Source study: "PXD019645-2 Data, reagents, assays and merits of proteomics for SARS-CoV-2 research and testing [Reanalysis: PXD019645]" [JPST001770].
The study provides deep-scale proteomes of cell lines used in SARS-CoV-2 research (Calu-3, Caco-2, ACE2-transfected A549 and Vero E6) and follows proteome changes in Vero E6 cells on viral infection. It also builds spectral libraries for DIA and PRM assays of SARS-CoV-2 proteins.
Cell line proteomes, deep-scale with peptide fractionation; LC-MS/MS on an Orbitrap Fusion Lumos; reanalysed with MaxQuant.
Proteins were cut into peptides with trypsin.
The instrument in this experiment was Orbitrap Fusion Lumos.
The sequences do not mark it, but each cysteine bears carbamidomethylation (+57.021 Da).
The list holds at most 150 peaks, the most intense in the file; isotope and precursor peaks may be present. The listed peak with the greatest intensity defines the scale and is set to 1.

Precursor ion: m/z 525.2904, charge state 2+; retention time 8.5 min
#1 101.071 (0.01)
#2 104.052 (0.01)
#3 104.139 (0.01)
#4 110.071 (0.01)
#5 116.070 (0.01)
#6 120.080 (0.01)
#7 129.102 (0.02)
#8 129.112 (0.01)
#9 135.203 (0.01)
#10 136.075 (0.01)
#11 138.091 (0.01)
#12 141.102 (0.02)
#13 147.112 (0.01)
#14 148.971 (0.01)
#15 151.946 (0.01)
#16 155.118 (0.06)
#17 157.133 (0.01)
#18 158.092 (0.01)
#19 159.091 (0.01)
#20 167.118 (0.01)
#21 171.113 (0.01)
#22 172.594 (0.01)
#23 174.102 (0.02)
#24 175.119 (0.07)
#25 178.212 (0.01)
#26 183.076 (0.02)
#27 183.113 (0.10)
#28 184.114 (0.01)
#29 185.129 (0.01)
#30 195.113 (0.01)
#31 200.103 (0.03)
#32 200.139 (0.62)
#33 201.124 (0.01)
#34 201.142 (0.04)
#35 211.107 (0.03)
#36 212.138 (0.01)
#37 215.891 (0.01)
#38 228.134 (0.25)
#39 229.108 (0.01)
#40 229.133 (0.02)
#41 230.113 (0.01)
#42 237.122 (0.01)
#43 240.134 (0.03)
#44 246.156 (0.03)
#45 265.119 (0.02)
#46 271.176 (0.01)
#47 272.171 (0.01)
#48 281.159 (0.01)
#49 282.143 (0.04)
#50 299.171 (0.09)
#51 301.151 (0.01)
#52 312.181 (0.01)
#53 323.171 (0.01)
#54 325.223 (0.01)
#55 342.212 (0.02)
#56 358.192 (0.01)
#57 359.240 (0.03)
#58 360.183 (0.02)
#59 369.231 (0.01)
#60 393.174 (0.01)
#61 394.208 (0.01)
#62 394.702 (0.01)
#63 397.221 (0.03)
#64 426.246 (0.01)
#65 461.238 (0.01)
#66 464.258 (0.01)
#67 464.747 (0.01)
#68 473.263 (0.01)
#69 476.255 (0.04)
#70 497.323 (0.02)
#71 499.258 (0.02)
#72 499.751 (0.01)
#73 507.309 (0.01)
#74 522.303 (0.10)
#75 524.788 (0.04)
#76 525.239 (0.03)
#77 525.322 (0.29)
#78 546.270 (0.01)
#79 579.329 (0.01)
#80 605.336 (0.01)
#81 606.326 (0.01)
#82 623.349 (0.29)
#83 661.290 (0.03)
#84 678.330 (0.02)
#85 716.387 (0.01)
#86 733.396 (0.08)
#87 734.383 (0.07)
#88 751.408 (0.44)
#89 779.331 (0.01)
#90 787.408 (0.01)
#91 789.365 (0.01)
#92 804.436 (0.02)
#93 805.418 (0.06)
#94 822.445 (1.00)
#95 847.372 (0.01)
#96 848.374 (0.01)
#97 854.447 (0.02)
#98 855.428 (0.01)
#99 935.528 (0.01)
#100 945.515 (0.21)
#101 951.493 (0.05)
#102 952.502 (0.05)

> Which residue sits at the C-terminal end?
Arginine, R.

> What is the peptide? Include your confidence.
* NLAQTYLAR (prob. 99%)

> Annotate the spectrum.
imm Q 101.071 | imm R 129.112 | imm Y 136.075 | int. LA-CO 157.133 | y1-NH3+ 158.092 | y1+ 175.119 | int. LA 185.129 | int. AQ 200.103 | a2+ 200.139 | a2+ isotope 201.142 | b2-NH3+ 211.107 | b2+ 228.134 | int. QT 230.113 | int. TY-CO 237.122 | y2+ 246.156 | int. TY 265.119 | a3+ 271.176 | b3-H2O+ 281.159 | b3-NH3+ 282.143 | b3+ 299.171 | int. AQT 301.151 | y5++ 312.181 | y3-NH3+ 342.212 | y3+ 359.240 | int. QTY 393.174 | y4+ 522.303 | y5-H2O+ 605.336 | y5-NH3+ 606.326 | y5+ 623.349 | y6-H2O+ 733.396 | y6-NH3+ 734.383 | y6+ 751.408 | y7-NH3+ 805.418 | y7+ 822.445 | y8+ 935.528

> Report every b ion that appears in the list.
b2 and b3.

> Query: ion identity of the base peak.
For m/z 822.445, the assignment is y7+: the last 7 residues (AQTYLAR), charge 1+.